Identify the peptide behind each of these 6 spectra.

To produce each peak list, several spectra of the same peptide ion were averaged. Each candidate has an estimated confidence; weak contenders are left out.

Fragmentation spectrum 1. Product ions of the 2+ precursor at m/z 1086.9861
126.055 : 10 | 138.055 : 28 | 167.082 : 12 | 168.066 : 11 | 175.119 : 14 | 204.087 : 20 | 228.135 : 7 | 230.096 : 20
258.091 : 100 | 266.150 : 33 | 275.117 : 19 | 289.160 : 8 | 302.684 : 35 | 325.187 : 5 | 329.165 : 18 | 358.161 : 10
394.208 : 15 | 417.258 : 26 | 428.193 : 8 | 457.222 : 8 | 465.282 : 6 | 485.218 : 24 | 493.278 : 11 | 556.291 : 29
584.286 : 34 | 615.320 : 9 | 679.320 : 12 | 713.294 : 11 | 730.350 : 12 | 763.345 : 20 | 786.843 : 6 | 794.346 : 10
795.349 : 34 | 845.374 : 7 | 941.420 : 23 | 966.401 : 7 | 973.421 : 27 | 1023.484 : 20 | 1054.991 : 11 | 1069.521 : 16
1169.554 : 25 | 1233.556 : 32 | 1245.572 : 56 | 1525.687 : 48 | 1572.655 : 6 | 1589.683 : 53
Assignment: AGVPC(cam)VPGSDGPLGDDM(ox)DKNR
Assignment confidence: 99%
Other possibilities: none in contention
Modified residues: carbamidomethylation on C5 and oxidation on M17 | Bonds covered: 11 of 20 | Protein's organism: Escherichia coli | Residues the ladder does not order: A1-V3, P7-D10, G11-L13, G14-D15, M17-D18
Fragment annotation:
126.055 : 10 (?) | 138.055 : 28 (?) | 167.082 : 12 (?) | 168.066 : 11 (?) | 175.119 : 14 (y1) | 204.087 : 20 (?) | 228.135 : 7 (b3) | 230.096 : 20 (?)
258.091 : 100 (?) | 266.150 : 33 (?) | 275.117 : 19 (?) | 289.160 : 8 (y2) | 302.684 : 35 (?) | 325.187 : 5 (b4) | 329.165 : 18 (?) | 358.161 : 10 (?)
394.208 : 15 (?) | 417.258 : 26 (y3) | 428.193 : 8 (?) | 457.222 : 8 (a5) | 465.282 : 6 (?) | 485.218 : 24 (b5) | 493.278 : 11 (?) | 556.291 : 29 (a6)
584.286 : 34 (b6) | 615.320 : 9 (y5-CH4SO) | 679.320 : 12 (y5) | 713.294 : 11 (?) | 730.350 : 12 (y6-CH4SO) | 763.345 : 20 (y15-CH4SO^2) | 786.843 : 6 (?) | 794.346 : 10 (y6)
795.349 : 34 (y15^2) | 845.374 : 7 (y7-CH4SO) | 941.420 : 23 (y18-CH4SO^2) | 966.401 : 7 (y8) | 973.421 : 27 (y18^2) | 1023.484 : 20 (?) | 1054.991 : 11 (precursor-CH4SO^2) | 1069.521 : 16 (?)
1169.554 : 25 (y11-CH4SO) | 1233.556 : 32 (y11) | 1245.572 : 56 (?) | 1525.687 : 48 (y15-CH4SO) | 1572.655 : 6 (y15-NH3) | 1589.683 : 53 (y15)

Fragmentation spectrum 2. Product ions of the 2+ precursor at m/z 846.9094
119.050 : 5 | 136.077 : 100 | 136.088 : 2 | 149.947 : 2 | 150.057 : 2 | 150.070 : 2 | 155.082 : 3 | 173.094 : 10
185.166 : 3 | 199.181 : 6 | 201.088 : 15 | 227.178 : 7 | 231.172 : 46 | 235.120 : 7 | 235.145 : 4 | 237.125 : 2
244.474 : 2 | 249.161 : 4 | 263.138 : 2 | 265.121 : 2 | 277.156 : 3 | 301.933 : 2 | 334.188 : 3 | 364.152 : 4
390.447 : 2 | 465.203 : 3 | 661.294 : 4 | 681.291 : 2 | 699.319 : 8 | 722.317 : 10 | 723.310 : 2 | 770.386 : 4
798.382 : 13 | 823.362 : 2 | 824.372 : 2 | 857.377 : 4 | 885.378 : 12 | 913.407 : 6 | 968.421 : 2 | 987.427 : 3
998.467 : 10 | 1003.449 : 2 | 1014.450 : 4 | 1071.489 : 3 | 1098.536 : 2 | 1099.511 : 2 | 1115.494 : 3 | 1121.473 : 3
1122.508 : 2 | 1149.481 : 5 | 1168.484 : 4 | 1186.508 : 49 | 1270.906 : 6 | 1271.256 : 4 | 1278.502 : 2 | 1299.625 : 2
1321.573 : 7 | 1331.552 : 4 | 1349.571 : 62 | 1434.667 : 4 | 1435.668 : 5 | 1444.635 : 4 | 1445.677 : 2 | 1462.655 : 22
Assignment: AEYTPHVDTGDYIIV
Assignment confidence: 99%
Other possibilities: none in contention
Modified residues: none | Bonds covered: 11 of 14 | Protein's organism: Escherichia coli | Residues the ladder does not order: A1-E2, P5-H6, I14-V15
Fragment annotation:
119.050 : 5 (?) | 136.077 : 100 (Y immonium) | 136.088 : 2 (?) | 149.947 : 2 (?) | 150.057 : 2 (?) | 150.070 : 2 (?) | 155.082 : 3 (?) | 173.094 : 10 (a2)
185.166 : 3 (?) | 199.181 : 6 (internal-II-CO) | 201.088 : 15 (b2) | 227.178 : 7 (internal-II) | 231.172 : 46 (y2) | 235.120 : 7 (internal-PH) | 235.145 : 4 (?) | 237.125 : 2 (internal-YT-CO)
244.474 : 2 (?) | 249.161 : 4 (internal-YI-CO) | 263.138 : 2 (?) | 265.121 : 2 (internal-YT) | 277.156 : 3 (internal-YI) | 301.933 : 2 (?) | 334.188 : 3 (internal-PHV) | 364.152 : 4 (b3)
390.447 : 2 (?) | 465.203 : 3 (b4) | 661.294 : 4 (?) | 681.291 : 2 (?) | 699.319 : 8 (b6) | 722.317 : 10 (?) | 723.310 : 2 (?) | 770.386 : 4 (a7)
798.382 : 13 (b7) | 823.362 : 2 (?) | 824.372 : 2 (?) | 857.377 : 4 (?) | 885.378 : 12 (?) | 913.407 : 6 (b8) | 968.421 : 2 (?) | 987.427 : 3 (?)
998.467 : 10 (?) | 1003.449 : 2 (?) | 1014.450 : 4 (b9) | 1071.489 : 3 (b10) | 1098.536 : 2 (?) | 1099.511 : 2 (?) | 1115.494 : 3 (?) | 1121.473 : 3 (?)
1122.508 : 2 (?) | 1149.481 : 5 (?) | 1168.484 : 4 (?) | 1186.508 : 49 (b11) | 1270.906 : 6 (?) | 1271.256 : 4 (?) | 1278.502 : 2 (?) | 1299.625 : 2 (?)
1321.573 : 7 (a12) | 1331.552 : 4 (b12-H2O) | 1349.571 : 62 (b12) | 1434.667 : 4 (a13) | 1435.668 : 5 (a13 13C) | 1444.635 : 4 (b13-H2O) | 1445.677 : 2 (?) | 1462.655 : 22 (b13)

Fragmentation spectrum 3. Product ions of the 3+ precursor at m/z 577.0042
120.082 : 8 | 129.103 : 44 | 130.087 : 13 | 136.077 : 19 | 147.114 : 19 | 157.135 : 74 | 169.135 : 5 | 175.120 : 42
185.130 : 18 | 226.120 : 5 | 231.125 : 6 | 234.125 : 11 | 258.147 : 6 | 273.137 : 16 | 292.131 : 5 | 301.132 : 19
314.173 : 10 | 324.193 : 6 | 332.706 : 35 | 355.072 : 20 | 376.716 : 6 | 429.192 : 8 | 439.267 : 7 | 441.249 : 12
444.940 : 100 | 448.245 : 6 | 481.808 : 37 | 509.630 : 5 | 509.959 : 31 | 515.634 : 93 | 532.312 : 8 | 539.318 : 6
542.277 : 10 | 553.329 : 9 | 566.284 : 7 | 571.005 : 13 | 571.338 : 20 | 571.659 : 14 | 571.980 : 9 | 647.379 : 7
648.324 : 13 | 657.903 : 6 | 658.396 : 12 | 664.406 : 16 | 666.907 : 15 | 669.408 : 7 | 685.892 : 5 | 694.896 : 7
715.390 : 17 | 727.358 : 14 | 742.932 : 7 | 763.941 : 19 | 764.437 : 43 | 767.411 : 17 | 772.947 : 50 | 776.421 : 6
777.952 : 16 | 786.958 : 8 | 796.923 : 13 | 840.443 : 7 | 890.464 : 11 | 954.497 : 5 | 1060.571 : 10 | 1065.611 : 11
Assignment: ALPDVRDGLKPVHRR
Assignment confidence: 90%
Other possibilities: none in contention
Modified residues: none | Bonds covered: 7 of 14 | Protein's organism: Escherichia coli | Residues the ladder does not order: P3-D4, V5-R6, G8-K10, P11-R14
Fragment annotation:
120.082 : 8 (?) | 129.103 : 44 (?) | 130.087 : 13 (?) | 136.077 : 19 (?) | 147.114 : 19 (?) | 157.135 : 74 (a2) | 169.135 : 5 (?) | 175.120 : 42 (y1)
185.130 : 18 (b2) | 226.120 : 5 (?) | 231.125 : 6 (?) | 234.125 : 11 (?) | 258.147 : 6 (?) | 273.137 : 16 (?) | 292.131 : 5 (?) | 301.132 : 19 (?)
314.173 : 10 (?) | 324.193 : 6 (y5-NH3^2) | 332.706 : 35 (y5^2) | 355.072 : 20 (?) | 376.716 : 6 (?) | 429.192 : 8 (?) | 439.267 : 7 (?) | 441.249 : 12 (?)
444.940 : 100 (?) | 448.245 : 6 (?) | 481.808 : 37 (y8^2) | 509.630 : 5 (?) | 509.959 : 31 (?) | 515.634 : 93 (y13^3) | 532.312 : 8 (?) | 539.318 : 6 (y9^2)
542.277 : 10 (?) | 553.329 : 9 (y14^3) | 566.284 : 7 (?) | 571.005 : 13 (precursor-H2O^3) | 571.338 : 20 (precursor-NH3^3) | 571.659 : 14 (?) | 571.980 : 9 (?) | 647.379 : 7 (y5-NH3)
648.324 : 13 (?) | 657.903 : 6 (y11-H2O^2) | 658.396 : 12 (y11-NH3^2) | 664.406 : 16 (y5) | 666.907 : 15 (y11^2) | 669.408 : 7 (?) | 685.892 : 5 (?) | 694.896 : 7 (?)
715.390 : 17 (?) | 727.358 : 14 (?) | 742.932 : 7 (?) | 763.941 : 19 (y13-H2O^2) | 764.437 : 43 (y13-NH3^2) | 767.411 : 17 (b7) | 772.947 : 50 (y13^2) | 776.421 : 6 (?)
777.952 : 16 (b14^2) | 786.958 : 8 (?) | 796.923 : 13 (?) | 840.443 : 7 (?) | 890.464 : 11 (?) | 954.497 : 5 (?) | 1060.571 : 10 (?) | 1065.611 : 11 (b10)

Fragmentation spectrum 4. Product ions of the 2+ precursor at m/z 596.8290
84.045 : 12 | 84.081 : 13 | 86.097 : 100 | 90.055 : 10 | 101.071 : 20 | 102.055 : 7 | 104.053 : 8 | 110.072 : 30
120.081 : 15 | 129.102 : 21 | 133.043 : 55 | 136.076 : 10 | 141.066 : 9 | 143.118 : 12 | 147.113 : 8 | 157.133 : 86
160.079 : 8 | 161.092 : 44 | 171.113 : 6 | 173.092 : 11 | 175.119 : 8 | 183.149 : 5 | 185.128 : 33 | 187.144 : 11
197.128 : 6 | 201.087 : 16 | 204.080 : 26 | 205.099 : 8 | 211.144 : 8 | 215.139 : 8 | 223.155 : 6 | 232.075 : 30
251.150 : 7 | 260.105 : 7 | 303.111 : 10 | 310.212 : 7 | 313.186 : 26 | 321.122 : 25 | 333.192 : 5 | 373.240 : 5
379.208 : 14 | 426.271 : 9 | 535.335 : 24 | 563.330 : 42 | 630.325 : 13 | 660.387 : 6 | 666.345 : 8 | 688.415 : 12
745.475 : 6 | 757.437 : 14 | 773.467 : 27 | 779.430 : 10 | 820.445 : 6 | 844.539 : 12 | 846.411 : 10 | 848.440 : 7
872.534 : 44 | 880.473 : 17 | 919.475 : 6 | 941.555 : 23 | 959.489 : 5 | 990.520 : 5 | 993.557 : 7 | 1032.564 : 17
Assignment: AIQLHPLVC(cam)AA
Assignment confidence: 99%
Other possibilities: none in contention
Modified residues: carbamidomethylation on C9 | Bonds covered: 9 of 10 | Protein's organism: Escherichia coli | Residues the ladder does not order: A1-I2
Fragment annotation:
84.045 : 12 (Q-NH3 immonium) | 84.081 : 13 (?) | 86.097 : 100 (L/I immonium) | 90.055 : 10 (y1) | 101.071 : 20 (Q immonium) | 102.055 : 7 (?) | 104.053 : 8 (?) | 110.072 : 30 (H immonium)
120.081 : 15 (?) | 129.102 : 21 (?) | 133.043 : 55 (C(cam) immonium) | 136.076 : 10 (?) | 141.066 : 9 (?) | 143.118 : 12 (?) | 147.113 : 8 (?) | 157.133 : 86 (a2)
160.079 : 8 (?) | 161.092 : 44 (y2) | 171.113 : 6 (?) | 173.092 : 11 (?) | 175.119 : 8 (?) | 183.149 : 5 (internal-PL-CO) | 185.128 : 33 (b2) | 187.144 : 11 (?)
197.128 : 6 (?) | 201.087 : 16 (?) | 204.080 : 26 (internal-C(cam)A-CO) | 205.099 : 8 (?) | 211.144 : 8 (internal-PL) | 215.139 : 8 (?) | 223.155 : 6 (internal-LH-CO) | 232.075 : 30 (internal-C(cam)A)
251.150 : 7 (internal-LH) | 260.105 : 7 (internal-VC(cam)) | 303.111 : 10 (y3-H2O) | 310.212 : 7 (internal-PLV) | 313.186 : 26 (b3) | 321.122 : 25 (y3) | 333.192 : 5 (?) | 373.240 : 5 (?)
379.208 : 14 (internal-QLH) | 426.271 : 9 (b4) | 535.335 : 24 (a5) | 563.330 : 42 (b5) | 630.325 : 13 (y6) | 660.387 : 6 (b6) | 666.345 : 8 (?) | 688.415 : 12 (?)
745.475 : 6 (a7) | 757.437 : 14 (?) | 773.467 : 27 (b7) | 779.430 : 10 (?) | 820.445 : 6 (?) | 844.539 : 12 (a8) | 846.411 : 10 (?) | 848.440 : 7 (?)
872.534 : 44 (b8) | 880.473 : 17 (y8) | 919.475 : 6 (?) | 941.555 : 23 (?) | 959.489 : 5 (?) | 990.520 : 5 (?) | 993.557 : 7 (?) | 1032.564 : 17 (b9)

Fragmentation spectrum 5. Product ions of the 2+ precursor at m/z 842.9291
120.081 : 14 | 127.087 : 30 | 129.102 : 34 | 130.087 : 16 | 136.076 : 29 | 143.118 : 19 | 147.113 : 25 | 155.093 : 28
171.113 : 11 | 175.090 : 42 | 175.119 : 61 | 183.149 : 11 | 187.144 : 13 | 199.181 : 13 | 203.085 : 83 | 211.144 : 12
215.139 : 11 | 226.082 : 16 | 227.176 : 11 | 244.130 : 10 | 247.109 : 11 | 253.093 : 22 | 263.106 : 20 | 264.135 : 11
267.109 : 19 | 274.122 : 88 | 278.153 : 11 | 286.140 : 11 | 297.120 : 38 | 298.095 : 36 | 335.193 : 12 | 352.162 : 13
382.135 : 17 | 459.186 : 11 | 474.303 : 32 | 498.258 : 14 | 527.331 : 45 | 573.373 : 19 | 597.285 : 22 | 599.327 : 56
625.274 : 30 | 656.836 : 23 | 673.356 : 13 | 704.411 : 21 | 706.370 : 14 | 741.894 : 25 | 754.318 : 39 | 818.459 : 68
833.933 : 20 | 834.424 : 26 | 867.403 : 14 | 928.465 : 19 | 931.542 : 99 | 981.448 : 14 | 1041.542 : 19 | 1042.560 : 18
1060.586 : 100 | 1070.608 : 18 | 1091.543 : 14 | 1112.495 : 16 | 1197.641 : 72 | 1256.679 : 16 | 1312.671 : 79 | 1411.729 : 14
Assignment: AMAVDHEINMVSLVR
Assignment confidence: 99%
Other possibilities: none in contention
Modified residues: none | Bonds covered: 11 of 14 | Protein's organism: Escherichia coli | Residues the ladder does not order: A1-M2, S12-V14
Fragment annotation:
120.081 : 14 (?) | 127.087 : 30 (?) | 129.102 : 34 (?) | 130.087 : 16 (?) | 136.076 : 29 (?) | 143.118 : 19 (internal-AV-CO) | 147.113 : 25 (?) | 155.093 : 28 (?)
171.113 : 11 (internal-AV) | 175.090 : 42 (a2) | 175.119 : 61 (y1) | 183.149 : 11 (?) | 187.144 : 13 (?) | 199.181 : 13 (?) | 203.085 : 83 (b2) | 211.144 : 12 (?)
215.139 : 11 (?) | 226.082 : 16 (?) | 227.176 : 11 (?) | 244.130 : 10 (?) | 247.109 : 11 (?) | 253.093 : 22 (internal-DH) | 263.106 : 20 (?) | 264.135 : 11 (?)
267.109 : 19 (internal-HE) | 274.122 : 88 (b3) | 278.153 : 11 (?) | 286.140 : 11 (internal-AVD) | 297.120 : 38 (?) | 298.095 : 36 (?) | 335.193 : 12 (?) | 352.162 : 13 (internal-VDH)
382.135 : 17 (internal-DHE) | 459.186 : 11 (?) | 474.303 : 32 (y4) | 498.258 : 14 (?) | 527.331 : 45 (?) | 573.373 : 19 (y5) | 597.285 : 22 (b11-H2O^2) | 599.327 : 56 (y10^2)
625.274 : 30 (b6) | 656.836 : 23 (y11^2) | 673.356 : 13 (?) | 704.411 : 21 (y6) | 706.370 : 14 (y12^2) | 741.894 : 25 (y13^2) | 754.318 : 39 (b7) | 818.459 : 68 (y7)
833.933 : 20 (precursor-H2O^2) | 834.424 : 26 (precursor-NH3^2) | 867.403 : 14 (b8) | 928.465 : 19 (?) | 931.542 : 99 (y8) | 981.448 : 14 (b9) | 1041.542 : 19 (?) | 1042.560 : 18 (y9-H2O)
1060.586 : 100 (y9) | 1070.608 : 18 (?) | 1091.543 : 14 (?) | 1112.495 : 16 (b10) | 1197.641 : 72 (y10) | 1256.679 : 16 (?) | 1312.671 : 79 (y11) | 1411.729 : 14 (y12)

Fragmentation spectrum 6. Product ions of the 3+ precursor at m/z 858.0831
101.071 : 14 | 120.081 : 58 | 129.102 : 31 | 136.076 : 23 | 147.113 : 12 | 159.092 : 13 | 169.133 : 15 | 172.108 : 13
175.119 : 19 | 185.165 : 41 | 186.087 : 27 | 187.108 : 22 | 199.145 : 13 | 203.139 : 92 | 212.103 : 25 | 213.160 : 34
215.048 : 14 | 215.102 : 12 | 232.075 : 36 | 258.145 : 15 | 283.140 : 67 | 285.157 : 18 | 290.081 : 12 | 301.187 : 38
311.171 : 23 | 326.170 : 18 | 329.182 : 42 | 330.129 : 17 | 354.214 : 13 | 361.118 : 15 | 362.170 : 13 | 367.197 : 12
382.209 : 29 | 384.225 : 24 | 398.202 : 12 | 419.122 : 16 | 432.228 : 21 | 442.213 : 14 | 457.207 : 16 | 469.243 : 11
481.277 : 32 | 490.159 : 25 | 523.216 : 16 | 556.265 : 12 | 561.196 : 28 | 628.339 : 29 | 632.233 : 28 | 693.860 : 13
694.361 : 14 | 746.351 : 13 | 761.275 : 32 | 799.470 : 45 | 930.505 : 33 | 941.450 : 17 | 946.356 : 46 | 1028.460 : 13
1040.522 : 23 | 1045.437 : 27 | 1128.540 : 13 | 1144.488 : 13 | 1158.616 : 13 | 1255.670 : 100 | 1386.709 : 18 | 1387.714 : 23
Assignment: AC(cam)EEAAEGQVVSPVNFNSPGQVVIA
Assignment confidence: 90%
Other possibilities: none in contention
Modified residues: carbamidomethylation on C2 | Bonds covered: 9 of 24 | Protein's organism: Escherichia coli | Residues the ladder does not order: A1-C2, G8-Q9, S12-V23, I24-A25
Fragment annotation:
101.071 : 14 (Q immonium) | 120.081 : 58 (F immonium) | 129.102 : 31 (?) | 136.076 : 23 (?) | 147.113 : 12 (?) | 159.092 : 13 (?) | 169.133 : 15 (?) | 172.108 : 13 (?)
175.119 : 19 (?) | 185.165 : 41 (?) | 186.087 : 27 (?) | 187.108 : 22 (?) | 199.145 : 13 (?) | 203.139 : 92 (y2) | 212.103 : 25 (?) | 213.160 : 34 (?)
215.048 : 14 (?) | 215.102 : 12 (?) | 232.075 : 36 (b2) | 258.145 : 15 (?) | 283.140 : 67 (internal-PGQ) | 285.157 : 18 (internal-GQV) | 290.081 : 12 (?) | 301.187 : 38 (?)
311.171 : 23 (internal-PVN) | 326.170 : 18 (?) | 329.182 : 42 (?) | 330.129 : 17 (internal-EEA) | 354.214 : 13 (?) | 361.118 : 15 (b3) | 362.170 : 13 (?) | 367.197 : 12 (?)
382.209 : 29 (internal-PGQV) | 384.225 : 24 (internal-GQVV) | 398.202 : 12 (internal-SPVN) | 419.122 : 16 (internal-C(cam)EE) | 432.228 : 21 (?) | 442.213 : 14 (?) | 457.207 : 16 (?) | 469.243 : 11 (?)
481.277 : 32 (internal-PGQVV) | 490.159 : 25 (b4) | 523.216 : 16 (?) | 556.265 : 12 (?) | 561.196 : 28 (b5) | 628.339 : 29 (?) | 632.233 : 28 (b6) | 693.860 : 13 (?)
694.361 : 14 (?) | 746.351 : 13 (?) | 761.275 : 32 (b7) | 799.470 : 45 (?) | 930.505 : 33 (?) | 941.450 : 17 (?) | 946.356 : 46 (b9) | 1028.460 : 13 (?)
1040.522 : 23 (?) | 1045.437 : 27 (?) | 1128.540 : 13 (?) | 1144.488 : 13 (b11) | 1158.616 : 13 (?) | 1255.670 : 100 (?) | 1386.709 : 18 (?) | 1387.714 : 23 (?)

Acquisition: Material from Escherichia coli was analysed. Fragmentation was carried out by HCD.